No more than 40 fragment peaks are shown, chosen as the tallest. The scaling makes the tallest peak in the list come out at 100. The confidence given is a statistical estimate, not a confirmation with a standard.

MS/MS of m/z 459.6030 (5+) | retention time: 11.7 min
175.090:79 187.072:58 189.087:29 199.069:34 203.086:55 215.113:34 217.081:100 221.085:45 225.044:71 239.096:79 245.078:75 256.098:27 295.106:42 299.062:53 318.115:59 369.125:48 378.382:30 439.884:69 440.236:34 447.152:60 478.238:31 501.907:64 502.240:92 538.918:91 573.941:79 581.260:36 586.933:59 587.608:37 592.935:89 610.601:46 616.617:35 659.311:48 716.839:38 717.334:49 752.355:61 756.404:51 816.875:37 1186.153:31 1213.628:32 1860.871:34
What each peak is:
m/z 175.090: a2
m/z 187.072: internal AD
m/z 189.087: internal ST
m/z 199.069: internal SE-H2O
m/z 203.086: b2
m/z 217.081: internal SE
m/z 245.078: internal DE
m/z 318.115: b3
m/z 439.884: y12 3+
m/z 440.236: y4
m/z 447.152: b4
m/z 501.907: y14 3+
m/z 502.240: y14 3+ isotope
m/z 573.941: y16 3+
m/z 592.935: y17 3+
m/z 616.617: y18 3+
m/z 659.311: y12 2+
m/z 716.839: y13 2+
m/z 752.355: y14 2+
m/z 756.404: y7
m/z 816.875: y15 2+
Ranked matches:
1. MADEAGSEADHEGTHSTKRGHA, 0.99
Modifications: none | Calculated monoisotopic mass: 2292.9778 Da | Share of listed intensity explained: 59% | Cleavages seen: 11 of 21 | Source protein: Fibrinogen alpha chain (FGA, P02671) | Protein positions: 603-624 | Residues the ladder does not order: M1-A2, H11-H15, S16-K18, R19-A22

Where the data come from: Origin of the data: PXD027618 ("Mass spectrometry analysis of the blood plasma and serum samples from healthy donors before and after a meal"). Sampled organism(s): Homo sapiens. Sample conditions: material: blood serum; clinical group: healthy; extract: endogenous peptides (below 10 kDa ultrafiltrate, C18 desalted). Take into account that no protease digestion was applied to these peptides. Spectra were acquired on Q Exactive HF.